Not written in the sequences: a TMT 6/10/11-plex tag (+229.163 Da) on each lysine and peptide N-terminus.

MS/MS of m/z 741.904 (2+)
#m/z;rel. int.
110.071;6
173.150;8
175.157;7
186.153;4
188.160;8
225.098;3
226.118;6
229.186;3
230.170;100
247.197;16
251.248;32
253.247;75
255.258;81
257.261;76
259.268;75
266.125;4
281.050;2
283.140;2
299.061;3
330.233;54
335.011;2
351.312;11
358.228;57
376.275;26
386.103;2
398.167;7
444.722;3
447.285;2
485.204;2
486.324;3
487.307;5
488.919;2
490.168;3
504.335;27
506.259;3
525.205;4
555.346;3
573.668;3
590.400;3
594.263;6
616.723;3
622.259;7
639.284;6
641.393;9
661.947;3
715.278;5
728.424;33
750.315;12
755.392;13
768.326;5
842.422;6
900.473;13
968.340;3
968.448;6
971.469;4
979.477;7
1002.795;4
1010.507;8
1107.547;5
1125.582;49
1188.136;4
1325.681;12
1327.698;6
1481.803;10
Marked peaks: 110.07 Imm-H, 230.17 tag ion, 283.14 int. PQG, 330.23 a1, 358.23 b1, 376.28 y1, 398.17 int. PQGD, 486.32 y2-H2O, 487.31 y2-NH3, 504.34 y2, 506.26 y7-NH3^2, 555.35 a3, 622.26 int. PQGDSH, 641.39 y3, 728.42 y4, 755.39 b5, 842.42 b6, 900.47 y6, 979.48 b7, 1107.55 b8, 1125.58 y8
Proposed peptide: QPQGDSHQK
Match probability: 99%
Runners-up: nothing close
Modifications: only the fixed ones
Backbone bonds with an ion: 6 of 8
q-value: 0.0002
Source protein: Cupin type-1 domain-containing protein (KIW84_061509, A0A9D4W585)
Position in protein: 127-135
Order taken from the database: P2-Q3, G4-D5

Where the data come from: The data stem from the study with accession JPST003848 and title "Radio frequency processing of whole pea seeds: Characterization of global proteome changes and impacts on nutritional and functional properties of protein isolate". The sample derives from Lathyrus oleraceus subsp. oleraceus. Sample details: material: seed protein isolate. The proteins were cleaved with trypsin. Mass spectrometer: Q Exactive.